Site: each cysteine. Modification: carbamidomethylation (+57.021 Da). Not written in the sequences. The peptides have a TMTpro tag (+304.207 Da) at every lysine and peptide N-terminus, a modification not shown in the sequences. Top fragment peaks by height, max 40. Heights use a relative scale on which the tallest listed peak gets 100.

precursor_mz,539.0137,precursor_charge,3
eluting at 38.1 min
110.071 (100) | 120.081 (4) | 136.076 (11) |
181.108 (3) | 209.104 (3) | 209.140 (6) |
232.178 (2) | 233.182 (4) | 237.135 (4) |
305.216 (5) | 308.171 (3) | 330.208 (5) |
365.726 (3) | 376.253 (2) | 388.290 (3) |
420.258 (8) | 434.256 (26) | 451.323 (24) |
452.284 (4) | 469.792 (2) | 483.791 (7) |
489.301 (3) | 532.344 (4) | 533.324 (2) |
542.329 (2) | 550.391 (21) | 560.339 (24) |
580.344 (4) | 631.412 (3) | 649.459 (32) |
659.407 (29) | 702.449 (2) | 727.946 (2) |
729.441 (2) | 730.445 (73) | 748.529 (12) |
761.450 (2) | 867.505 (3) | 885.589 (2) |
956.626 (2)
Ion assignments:
- 110.07: Imm-H
- 730.45: b5
- 649.46: y3
- 659.41: b4
- 434.26: b6++
- 560.34: b3
- 451.32: y1
- 550.39: y2
- 748.53: y4
- 483.79: b7++
- 209.14: internal-HV-CO
- 305.22: whole tag
- 237.14: internal-HV
- 532.34: a3
- 181.11: internal-AH-CO
- 209.10: internal-AH
- 489.30: b2
- 308.17: internal-VAH
- 631.41: a4
- 867.51: b6
- 885.59: y5
- 533.32: b8++
- 702.45: a5
- 542.33: b3-H2O
- 956.63: y6
Likeliest peptide: PSAVAHVVVK
Estimated probability: 99%
Lower-ranked matches: none
Bond coverage: 8 of 9; Protein: Protocadherin Fat 1 (FAT1, Q14517); Location: 2059-2068; Taxon: Homo sapiens; Residues whose order the peaks leave open: P1-S2

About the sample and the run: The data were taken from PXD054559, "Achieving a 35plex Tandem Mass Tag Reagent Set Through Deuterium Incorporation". The material is from Homo sapiens. Digestion was done with trypsin. How were the ions fragmented? By HCD.